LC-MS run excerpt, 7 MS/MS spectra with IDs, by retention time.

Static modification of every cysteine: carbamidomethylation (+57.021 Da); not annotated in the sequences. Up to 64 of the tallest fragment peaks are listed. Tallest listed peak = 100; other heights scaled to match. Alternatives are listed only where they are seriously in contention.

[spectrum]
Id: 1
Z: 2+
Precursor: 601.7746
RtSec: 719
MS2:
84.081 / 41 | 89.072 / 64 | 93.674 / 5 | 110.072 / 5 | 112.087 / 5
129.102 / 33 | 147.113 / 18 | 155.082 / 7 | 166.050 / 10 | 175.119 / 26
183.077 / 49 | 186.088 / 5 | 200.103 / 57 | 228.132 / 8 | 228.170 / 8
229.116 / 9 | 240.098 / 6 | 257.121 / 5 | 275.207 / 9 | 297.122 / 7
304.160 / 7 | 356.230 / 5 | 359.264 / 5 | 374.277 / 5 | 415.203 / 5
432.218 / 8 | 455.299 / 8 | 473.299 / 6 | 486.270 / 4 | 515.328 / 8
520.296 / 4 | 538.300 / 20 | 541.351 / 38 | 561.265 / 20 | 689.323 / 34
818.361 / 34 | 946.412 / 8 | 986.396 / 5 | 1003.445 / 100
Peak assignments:
175.119  y1+ +R
304.160  y2+ +E
432.218  y3+ +Q
561.265  y4+ +E
689.323  y5+ +Q
818.361  y6+ +E
946.412  y7+ +Q
1003.445  y8+ +G
200.103  b2+ +AQ
257.121  b3+ +G
183.077  b2-NH3+
240.098  b3-NH3+
186.088  int QG
112.087  Imm-R-NH3
Interpretation: AQGQEQEQER
Chance of being right: 0.99
Residues whose order the peaks leave open: A1-Q2

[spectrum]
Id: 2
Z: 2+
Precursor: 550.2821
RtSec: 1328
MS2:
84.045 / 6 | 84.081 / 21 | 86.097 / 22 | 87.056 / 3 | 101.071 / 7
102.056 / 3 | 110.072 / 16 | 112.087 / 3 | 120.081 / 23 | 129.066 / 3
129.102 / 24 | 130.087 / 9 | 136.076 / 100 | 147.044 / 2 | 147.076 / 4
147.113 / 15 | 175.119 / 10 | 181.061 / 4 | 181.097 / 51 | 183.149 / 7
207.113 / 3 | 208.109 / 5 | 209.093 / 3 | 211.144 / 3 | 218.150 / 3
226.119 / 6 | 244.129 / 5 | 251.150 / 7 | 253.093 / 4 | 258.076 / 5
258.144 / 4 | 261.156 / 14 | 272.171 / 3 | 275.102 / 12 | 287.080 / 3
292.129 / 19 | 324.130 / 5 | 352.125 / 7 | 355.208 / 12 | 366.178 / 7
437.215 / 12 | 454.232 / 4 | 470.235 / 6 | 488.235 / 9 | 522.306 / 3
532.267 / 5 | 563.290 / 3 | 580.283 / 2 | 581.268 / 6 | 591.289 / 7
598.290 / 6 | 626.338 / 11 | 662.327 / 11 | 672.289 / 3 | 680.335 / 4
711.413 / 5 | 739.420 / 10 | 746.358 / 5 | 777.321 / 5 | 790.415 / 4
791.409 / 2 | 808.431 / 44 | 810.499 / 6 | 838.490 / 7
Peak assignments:
147.113  y1+ +K
218.150  y2+ +A
355.208  y3+ +H
470.235  y4+ +N(deam)
598.290  y5+ +Q
808.431  y7+ +PL
292.129  b2+ +YQ
129.102  y1-H2O+
130.087  y1-NH3+
581.268  y5-NH3+
791.409  y7-NH3+
275.102  b2-NH3+
183.149  int PL-CO
211.144  int PL
226.119  int QP
253.093  int N(deam)H
324.130  int N(deam)HA
454.232  int PLQN(deam)
591.289  int PLQN(deam)H
662.327  int PLQN(deam)HA
84.045  Imm-Q-NH3
84.081  Imm-K-NH3
86.097  Imm-L/I
101.071  Imm-Q
110.072  Imm-H
136.076  Imm-Y
Interpretation: YQPLQN(deam)HAK
Chance of being right: 0.98
Residues whose order the peaks leave open: Y1-Q2, P3-L4

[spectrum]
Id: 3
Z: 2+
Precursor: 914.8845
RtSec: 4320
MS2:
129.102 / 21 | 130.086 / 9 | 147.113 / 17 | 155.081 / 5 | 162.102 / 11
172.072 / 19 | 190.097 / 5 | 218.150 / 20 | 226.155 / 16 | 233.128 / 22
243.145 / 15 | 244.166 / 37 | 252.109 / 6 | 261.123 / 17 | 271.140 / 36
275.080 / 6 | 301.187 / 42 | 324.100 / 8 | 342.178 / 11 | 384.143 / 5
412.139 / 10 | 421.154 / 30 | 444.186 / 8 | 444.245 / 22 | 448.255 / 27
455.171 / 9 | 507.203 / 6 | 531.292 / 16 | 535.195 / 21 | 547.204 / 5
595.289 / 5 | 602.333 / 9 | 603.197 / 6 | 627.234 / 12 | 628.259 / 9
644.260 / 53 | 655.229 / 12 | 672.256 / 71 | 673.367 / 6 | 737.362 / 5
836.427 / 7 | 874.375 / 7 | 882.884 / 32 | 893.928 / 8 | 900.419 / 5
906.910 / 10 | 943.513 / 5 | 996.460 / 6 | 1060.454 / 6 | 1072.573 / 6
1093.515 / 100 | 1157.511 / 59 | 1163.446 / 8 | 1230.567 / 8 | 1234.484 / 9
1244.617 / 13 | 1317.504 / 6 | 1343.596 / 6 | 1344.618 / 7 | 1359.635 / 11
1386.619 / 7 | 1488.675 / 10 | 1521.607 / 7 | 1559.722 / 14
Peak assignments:
147.113  y1+ +K
244.166  y2+ +P
301.187  y3+ +G
448.255  y4+ +F
595.289  y5+ +M(ox)
737.362  y7+ +AA
900.419  y8+ +Y
1060.454  y9+ +C
1157.511  y10+ +P
261.123  b2+ +PY
421.154  b3+ +C
535.195  b4+ +N
672.256  b5+ +H
1163.446  b9+
1234.484  b10+ +A
129.102  y1-H2O+
130.086  y1-NH3+
226.155  y2-H2O+
531.292  y5-CH4SO+
602.333  y6-CH4SO+
673.367  y7-CH4SO+
836.427  y8-CH4SO+
996.460  y9-CH4SO+
1093.515  y10-CH4SO+
1230.567  y11-CH4SO+
1344.618  y12-CH4SO+
655.229  b5-NH3+
1521.607  b13-CH4SO+
233.128  a2+
507.203  a4+
644.260  a5+
882.884  p-CH4SO++
412.139  int CNH
Interpretation: PYCNHPCYAAM(ox)FGPK
Chance of being right: 0.99
Residues whose order the peaks leave open: P1-Y2

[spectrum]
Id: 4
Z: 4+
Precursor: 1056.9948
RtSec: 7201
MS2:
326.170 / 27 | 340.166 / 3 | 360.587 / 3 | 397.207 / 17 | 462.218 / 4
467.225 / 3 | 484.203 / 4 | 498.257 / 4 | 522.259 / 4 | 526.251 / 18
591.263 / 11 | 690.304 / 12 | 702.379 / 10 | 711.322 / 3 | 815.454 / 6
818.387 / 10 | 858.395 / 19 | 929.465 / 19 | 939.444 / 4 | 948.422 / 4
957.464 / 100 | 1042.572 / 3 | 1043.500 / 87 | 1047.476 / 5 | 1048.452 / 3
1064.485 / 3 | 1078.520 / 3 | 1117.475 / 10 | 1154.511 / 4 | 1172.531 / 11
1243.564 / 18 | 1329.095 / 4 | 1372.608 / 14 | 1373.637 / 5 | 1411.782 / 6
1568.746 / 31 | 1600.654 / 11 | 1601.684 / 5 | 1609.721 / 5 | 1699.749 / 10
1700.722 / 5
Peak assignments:
462.218  y4+
591.263  y5+ +E
818.387  y7+ +NI
1043.500  y9+ +PQ
522.259  y9++
1172.531  y10+ +E
1243.564  y11+ +A
1372.608  y12+ +E
1568.746  y14+ +PV
690.304  b6+
858.395  b8+ +PA
957.464  b9+ +V
1609.721  b15+
1154.511  y10-H2O+
939.444  b9-H2O+
929.465  a9+
326.170  int PVE
397.207  int EPAV
484.203  int PEEQ
526.251  int PVEAE
Interpretation: ERSTSEPAVPPEEAEPHTEPEEQVPVEAEPQNIEDEAK with an M+1 precursor
Chance of being right: 0.85
Residues whose order the peaks leave open: E1-E6, P7-A8, P10-E15, P16-V24, P25-V26, P30-Q31, N32-I33, D35-K38

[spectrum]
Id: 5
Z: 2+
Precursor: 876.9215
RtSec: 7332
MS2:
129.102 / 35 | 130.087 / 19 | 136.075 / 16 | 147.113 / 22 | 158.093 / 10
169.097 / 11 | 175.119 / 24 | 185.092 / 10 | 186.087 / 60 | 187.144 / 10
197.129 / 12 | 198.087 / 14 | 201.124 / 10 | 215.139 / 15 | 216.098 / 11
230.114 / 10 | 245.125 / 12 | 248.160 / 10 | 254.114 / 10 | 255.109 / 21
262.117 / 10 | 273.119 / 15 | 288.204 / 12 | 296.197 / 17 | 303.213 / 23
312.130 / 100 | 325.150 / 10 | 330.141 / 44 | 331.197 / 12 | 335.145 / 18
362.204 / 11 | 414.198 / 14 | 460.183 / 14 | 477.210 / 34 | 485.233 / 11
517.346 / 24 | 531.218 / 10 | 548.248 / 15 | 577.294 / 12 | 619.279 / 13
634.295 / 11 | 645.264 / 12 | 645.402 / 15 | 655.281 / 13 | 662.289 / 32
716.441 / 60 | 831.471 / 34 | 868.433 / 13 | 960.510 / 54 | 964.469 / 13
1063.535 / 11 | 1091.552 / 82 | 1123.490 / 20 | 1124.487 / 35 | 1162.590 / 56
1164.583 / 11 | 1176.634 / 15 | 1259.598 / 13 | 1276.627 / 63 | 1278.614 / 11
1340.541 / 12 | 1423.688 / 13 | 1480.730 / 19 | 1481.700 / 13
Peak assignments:
147.113  y1+ +K
303.213  y2+ +R
517.346  y4+ +TL
645.402  y5+ +Q
716.441  y6+ +A
831.471  y7+ +D
960.510  y8+ +E
1091.552  y9+ +M
1162.590  y10+ +A
1276.627  y11+ +N
1423.688  y12+ +F
1480.730  y13+ +G
186.087  b2+ +(carb)-AA
273.119  b3+ +S
330.141  b4+ +G
477.210  b5+ +F
662.289  b7+ +NA
129.102  y1-H2O+
130.087  y1-NH3+
1259.598  y11-NH3+
255.109  b3-H2O+
312.130  b4-H2O+
645.264  b7-NH3+
158.093  a2+
245.125  a3+
634.295  a7+
187.144  int TL-CO
197.129  int TL-H2O
198.087  int ASG-H2O
215.139  int TL
216.098  int ASG
230.114  int QT
262.117  int FN
Interpretation: (carb)-AASGFNAMEDAQTLRK
Chance of being right: 0.99
Residues whose order the peaks leave open: A1-A2, T13-L14

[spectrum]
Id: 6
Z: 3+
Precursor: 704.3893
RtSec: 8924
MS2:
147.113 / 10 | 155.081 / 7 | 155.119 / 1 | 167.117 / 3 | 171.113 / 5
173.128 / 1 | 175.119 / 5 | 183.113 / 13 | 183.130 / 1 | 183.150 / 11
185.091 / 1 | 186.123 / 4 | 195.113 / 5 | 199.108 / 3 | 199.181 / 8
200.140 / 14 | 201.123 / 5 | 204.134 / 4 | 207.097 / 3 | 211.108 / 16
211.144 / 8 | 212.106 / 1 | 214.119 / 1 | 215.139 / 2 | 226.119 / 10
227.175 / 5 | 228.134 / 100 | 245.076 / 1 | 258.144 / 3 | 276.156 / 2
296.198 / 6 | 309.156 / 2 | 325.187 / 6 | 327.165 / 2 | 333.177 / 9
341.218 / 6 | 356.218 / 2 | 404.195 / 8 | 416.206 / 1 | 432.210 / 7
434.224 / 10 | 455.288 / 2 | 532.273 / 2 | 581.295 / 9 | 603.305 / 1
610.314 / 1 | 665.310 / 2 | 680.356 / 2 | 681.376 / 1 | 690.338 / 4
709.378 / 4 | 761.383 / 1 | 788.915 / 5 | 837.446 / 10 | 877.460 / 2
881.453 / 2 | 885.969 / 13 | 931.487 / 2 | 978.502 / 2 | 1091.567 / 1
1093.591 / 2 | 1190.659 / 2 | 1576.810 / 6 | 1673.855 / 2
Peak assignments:
147.113  y1+ +K
276.156  y2+ +E
333.177  y3+ +G
434.224  y4+ +T
581.295  y5+ +F
680.356  y6+ +V
788.915  y14++
837.446  y15++ +P
885.969  y16++ +P
228.134  b2+ +IN
341.218  b3+ +I
258.144  y2-H2O+
877.460  y16-NH3++
211.108  b2-NH3+
200.140  a2+
167.117  int PP-CO
183.150  int IP-CO
185.091  int PS
186.123  int VN-CO
195.113  int PP
211.144  int IP
214.119  int VN
325.187  int NIP
Interpretation: INIPPPSVNRTEIVFTGEK
Chance of being right: 0.99
Residues whose order the peaks leave open: I1-N2, P6-I13

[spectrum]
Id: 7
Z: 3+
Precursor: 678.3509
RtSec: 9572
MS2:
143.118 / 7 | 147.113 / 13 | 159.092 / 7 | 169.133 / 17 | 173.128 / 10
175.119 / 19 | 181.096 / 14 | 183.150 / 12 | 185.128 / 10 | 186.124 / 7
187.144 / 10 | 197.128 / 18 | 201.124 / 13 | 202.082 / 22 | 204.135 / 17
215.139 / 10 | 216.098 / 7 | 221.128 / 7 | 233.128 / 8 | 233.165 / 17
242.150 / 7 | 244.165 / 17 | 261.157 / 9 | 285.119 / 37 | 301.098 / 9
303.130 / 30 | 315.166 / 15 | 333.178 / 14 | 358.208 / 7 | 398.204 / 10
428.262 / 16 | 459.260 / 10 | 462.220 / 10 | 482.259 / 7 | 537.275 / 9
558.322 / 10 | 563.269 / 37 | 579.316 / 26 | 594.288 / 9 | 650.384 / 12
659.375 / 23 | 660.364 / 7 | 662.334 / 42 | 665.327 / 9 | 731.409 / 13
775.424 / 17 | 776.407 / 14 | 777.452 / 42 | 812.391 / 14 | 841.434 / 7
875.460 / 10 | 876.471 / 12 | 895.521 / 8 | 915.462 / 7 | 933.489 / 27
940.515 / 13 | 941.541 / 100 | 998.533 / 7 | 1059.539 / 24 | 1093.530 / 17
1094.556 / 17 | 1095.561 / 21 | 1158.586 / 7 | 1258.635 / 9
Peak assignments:
147.113  y1+ +K
204.135  y2+ +G
333.178  y3+ +E
462.220  y4+ +E
563.269  y5+ +T
662.334  y6+ +V
775.424  y7+ +I
876.471  y8+ +T
933.489  y9+ +G
1093.530  y10+ +C
197.128  b2+ +VP
579.316  b6+
777.452  b8+ +VV
940.515  b9+ +Y
1258.635  b12+ +CGT
186.124  y2-H2O+
315.166  y3-H2O+
660.364  b7-H2O+
169.133  a2+
482.259  int PN(deam)GLV
Interpretation: VPPN(deam)GLVVYCGTIVTEEGK
Chance of being right: 0.99
Residues whose order the peaks leave open: V1-P2, P3-L6

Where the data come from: The biological source of the sample is Homo sapiens. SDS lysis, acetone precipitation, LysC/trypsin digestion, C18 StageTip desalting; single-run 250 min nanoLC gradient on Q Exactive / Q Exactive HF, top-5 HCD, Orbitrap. Sample conditions: material: cell line; strain: COV318. Digestion of the proteins employed trypsin. Method used for fragmentation: HCD.